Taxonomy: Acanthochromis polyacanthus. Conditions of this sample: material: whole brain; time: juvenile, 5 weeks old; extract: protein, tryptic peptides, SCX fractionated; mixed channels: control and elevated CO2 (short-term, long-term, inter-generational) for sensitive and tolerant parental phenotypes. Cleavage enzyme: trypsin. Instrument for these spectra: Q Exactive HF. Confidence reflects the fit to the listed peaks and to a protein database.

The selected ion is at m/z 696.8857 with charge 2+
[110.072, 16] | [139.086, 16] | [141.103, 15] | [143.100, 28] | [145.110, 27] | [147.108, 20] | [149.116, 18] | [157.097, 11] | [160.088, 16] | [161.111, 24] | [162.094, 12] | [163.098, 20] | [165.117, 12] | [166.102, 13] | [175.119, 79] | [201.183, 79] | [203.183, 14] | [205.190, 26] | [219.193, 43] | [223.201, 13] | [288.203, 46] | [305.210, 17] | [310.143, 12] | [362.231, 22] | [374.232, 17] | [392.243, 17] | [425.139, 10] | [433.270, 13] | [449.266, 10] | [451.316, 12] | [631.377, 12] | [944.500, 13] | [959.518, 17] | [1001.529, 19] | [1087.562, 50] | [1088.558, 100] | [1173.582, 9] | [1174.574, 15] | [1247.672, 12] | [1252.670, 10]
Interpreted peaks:
175.119 y1 +R
288.203 y2 +L
631.377 y5 +LTE
944.500 y8 +PSE
1001.529 y9 +G
392.243 b1 +(itraq8)-S
449.266 b2 +G
1087.562 b8-H2O
305.210 tag ion
Best hit: (itraq8)-SGPSELTELR - 99%
Matched intensity: 28% | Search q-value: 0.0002